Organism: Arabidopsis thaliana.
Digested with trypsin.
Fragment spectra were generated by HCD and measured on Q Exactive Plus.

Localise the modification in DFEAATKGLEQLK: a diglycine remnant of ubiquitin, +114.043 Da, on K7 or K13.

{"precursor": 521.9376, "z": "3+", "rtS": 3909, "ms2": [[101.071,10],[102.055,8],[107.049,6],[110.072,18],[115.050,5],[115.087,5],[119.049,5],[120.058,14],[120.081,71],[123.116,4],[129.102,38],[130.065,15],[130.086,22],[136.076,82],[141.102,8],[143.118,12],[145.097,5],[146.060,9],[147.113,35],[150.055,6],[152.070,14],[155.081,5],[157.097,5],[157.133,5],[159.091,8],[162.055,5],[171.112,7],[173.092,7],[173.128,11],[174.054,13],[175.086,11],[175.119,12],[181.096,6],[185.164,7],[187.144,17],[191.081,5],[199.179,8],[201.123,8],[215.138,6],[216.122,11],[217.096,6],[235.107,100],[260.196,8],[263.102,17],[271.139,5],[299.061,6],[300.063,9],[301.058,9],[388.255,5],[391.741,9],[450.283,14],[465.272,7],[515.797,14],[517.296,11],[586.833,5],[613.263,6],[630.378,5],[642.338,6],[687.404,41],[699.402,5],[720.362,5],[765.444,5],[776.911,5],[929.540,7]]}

The peptide is DFEAATK(+114.04)GLEQLK; the site is K7. Looking at y1 at 147.113, y4 at 517.296 and y6 at 687.404, the match is with K7, not with K13.

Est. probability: 0.99
Peak assignments: 101.071: Q immonium, 102.055: E immonium, 120.081: F immonium, 129.102: y1-H2O, 130.086: y1-NH3, 143.118: int. GL-CO, 145.097: int. AT-CO, 147.113: y1, 155.081: int. AT-H2O, 171.112: int. GL, 173.092: int. AT, 235.107: a2, 260.196: y2, 263.102: b2, 388.255: y3, 465.272: y7++, 515.797: y8++, 517.296: y4, 586.833: y10++, 630.378: y5, 687.404: y6, 929.540: y7